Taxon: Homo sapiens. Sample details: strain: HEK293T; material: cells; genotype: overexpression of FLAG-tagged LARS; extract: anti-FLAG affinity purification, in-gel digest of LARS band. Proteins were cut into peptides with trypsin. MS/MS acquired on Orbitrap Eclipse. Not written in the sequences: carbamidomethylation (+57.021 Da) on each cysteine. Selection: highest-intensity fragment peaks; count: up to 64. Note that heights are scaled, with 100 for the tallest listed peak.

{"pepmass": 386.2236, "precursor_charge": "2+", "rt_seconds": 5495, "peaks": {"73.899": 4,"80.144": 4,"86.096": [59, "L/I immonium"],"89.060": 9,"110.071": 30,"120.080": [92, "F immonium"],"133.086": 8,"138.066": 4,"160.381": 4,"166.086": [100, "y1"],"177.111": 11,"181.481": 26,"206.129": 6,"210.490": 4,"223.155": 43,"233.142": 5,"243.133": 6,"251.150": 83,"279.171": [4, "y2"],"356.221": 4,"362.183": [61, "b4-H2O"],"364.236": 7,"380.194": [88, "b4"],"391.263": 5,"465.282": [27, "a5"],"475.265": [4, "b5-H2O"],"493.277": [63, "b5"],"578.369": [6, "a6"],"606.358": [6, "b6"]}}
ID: ANPPLLF
Posterior probability: 0.70
Could also be: none close